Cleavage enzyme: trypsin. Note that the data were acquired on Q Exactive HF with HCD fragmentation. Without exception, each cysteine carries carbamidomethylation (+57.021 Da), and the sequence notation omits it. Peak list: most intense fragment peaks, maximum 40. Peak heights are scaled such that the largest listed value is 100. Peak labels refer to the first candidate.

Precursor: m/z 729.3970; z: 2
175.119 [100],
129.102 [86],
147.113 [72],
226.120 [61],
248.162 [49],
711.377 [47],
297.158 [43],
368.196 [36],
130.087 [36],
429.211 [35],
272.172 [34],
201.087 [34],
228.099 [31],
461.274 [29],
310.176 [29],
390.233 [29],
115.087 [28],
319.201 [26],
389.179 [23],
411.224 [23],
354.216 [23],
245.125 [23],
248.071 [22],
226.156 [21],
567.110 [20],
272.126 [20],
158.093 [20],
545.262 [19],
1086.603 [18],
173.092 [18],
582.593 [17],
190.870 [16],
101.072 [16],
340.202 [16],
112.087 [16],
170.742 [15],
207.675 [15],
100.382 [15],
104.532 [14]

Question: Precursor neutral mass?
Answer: Neutral mass: 1456.779 Da; formula: (m/z − 1.00728) × 2.

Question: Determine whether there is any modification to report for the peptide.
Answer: Nope.

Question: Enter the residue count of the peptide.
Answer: Length: 15 residues.

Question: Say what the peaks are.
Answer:
  147.113 y1
  248.162 y2
  319.201 y3
  390.233 y4
  461.274 y5
  226.156 b2
  354.216 b3
  129.102 y1-H2O
  130.087 y1-NH3
  272.126 int(AEA)
  297.158 int(PQA)
  368.196 int(PQAA)
  101.072 Imm-Q

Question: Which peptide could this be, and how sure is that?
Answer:
1. KPQAAVTTAEAAATK (prob. 0.90)

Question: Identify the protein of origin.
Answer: Flagellar associated protein (CHLRE_12g497450v5, A0A2K3D3H6), residues 9 to 23.

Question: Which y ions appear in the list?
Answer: y1, y2, y3, y4 and y5.